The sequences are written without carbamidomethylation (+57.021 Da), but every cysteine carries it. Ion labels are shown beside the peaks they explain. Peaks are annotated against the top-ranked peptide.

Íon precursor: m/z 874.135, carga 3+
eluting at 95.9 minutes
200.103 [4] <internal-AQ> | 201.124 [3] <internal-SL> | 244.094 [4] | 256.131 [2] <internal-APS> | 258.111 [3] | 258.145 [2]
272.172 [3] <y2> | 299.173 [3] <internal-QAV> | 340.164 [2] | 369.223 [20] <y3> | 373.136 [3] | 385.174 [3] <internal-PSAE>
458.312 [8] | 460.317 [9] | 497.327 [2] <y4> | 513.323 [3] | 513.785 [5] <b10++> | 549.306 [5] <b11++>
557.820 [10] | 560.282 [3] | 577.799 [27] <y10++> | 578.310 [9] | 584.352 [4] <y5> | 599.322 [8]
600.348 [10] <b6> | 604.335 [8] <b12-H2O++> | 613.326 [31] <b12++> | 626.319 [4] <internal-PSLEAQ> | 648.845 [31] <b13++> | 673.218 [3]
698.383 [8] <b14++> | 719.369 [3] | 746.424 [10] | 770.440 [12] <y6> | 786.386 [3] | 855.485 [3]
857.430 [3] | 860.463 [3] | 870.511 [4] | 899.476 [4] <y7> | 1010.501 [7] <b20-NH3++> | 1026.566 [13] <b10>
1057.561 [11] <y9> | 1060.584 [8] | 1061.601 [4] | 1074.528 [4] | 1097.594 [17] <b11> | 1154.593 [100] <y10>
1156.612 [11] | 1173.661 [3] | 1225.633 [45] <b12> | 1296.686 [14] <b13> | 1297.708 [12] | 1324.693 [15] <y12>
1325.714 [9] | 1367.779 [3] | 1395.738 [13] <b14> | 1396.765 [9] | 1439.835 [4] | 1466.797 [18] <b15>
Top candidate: VGSSLRPSLEAQAVAPSAEWSKPPR
Chance of being right: 99%
Other possibilities: none close
Mods: none
Elemental formula: C115H186N34O36
Monoisotopic mass: 2619.3769 Da
Bond coverage: 14 of 24
Protein's organism: Mus musculus

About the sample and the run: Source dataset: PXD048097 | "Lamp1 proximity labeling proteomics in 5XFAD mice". The biological source of the sample is Mus musculus. Conditions of this sample: treatment: proximity labeling with Lamp1 bait. The protease here was trypsin. Tandem mass spectra were obtained on Q Exactive by means of HCD fragmentation.